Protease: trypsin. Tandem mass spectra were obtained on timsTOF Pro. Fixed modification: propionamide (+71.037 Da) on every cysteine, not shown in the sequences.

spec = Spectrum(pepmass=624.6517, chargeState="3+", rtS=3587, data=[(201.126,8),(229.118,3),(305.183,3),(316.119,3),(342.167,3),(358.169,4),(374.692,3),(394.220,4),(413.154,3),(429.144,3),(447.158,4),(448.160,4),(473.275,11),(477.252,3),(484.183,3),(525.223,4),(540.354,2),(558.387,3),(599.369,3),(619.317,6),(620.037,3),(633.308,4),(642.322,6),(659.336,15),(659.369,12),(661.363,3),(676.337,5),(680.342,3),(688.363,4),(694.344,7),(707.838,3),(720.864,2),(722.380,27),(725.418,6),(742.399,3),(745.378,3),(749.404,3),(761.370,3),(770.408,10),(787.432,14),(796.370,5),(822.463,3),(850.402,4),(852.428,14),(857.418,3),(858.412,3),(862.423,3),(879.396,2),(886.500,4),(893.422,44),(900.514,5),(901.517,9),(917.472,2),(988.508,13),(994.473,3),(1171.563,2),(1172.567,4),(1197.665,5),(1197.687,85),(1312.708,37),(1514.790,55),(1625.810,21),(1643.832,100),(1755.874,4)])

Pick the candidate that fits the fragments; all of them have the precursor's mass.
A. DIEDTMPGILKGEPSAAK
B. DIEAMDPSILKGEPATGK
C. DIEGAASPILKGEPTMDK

Choose B, DIEAMDPSILKGEPATGK. The counts of b and y ions that match are 8 for A, 12 for B and 3 for C.

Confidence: 99%
Assignments:
a2 201.126
b2 229.118
y3 305.183
y8^2 394.220
internal EAMD 447.158
y5 473.275
y7 659.336
y14^2 722.380
y8-NH3 770.408
y8 787.432
y9 900.514
y12 1197.687
y13 1312.708
y15 1514.790
y16-H2O 1625.810
y16 1643.832